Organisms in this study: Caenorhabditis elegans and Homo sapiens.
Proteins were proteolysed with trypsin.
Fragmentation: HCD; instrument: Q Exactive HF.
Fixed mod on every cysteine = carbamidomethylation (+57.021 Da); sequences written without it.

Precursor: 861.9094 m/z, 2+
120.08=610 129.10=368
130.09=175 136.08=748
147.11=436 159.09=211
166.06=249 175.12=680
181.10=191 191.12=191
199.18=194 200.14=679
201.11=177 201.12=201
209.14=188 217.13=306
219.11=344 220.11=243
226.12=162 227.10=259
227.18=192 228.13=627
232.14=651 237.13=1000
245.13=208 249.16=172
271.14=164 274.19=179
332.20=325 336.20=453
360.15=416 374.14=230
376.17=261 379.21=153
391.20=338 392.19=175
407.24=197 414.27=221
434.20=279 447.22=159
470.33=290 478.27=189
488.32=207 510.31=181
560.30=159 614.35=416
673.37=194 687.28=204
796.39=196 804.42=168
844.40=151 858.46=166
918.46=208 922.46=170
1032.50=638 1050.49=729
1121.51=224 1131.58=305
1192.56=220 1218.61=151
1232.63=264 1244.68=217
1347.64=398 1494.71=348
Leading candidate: MPFDTVNNMYHVVR [near certain]
Formula: C76H115N21O21S2; Calculated monoisotopic mass: 1721.8018 Da; Backbone bonds with an ion: 12 of 13; Order not shown by the fragments: H11-V12
Peak labels: immonium F at 120.08; immonium Y at 136.08; y1 at 175.12; a2 at 201.11; y2 at 274.19; PFD internal at 360.15; b3 at 376.17; y4 at 510.31; y5 at 673.37; y13++ at 796.39; y6 at 804.42; y7 at 918.46; y8 at 1032.50; y9 at 1131.58; y10 at 1232.63; y11 at 1347.64; y12 at 1494.71
Probably co-isolated: VHVAAPMVVFQEPVAK [z=2] - y1 at 147.11; b2 at 237.13; b3 at 336.20; b4 at 407.24; y4 at 414.27; b5 at 478.27; y11 at 1244.68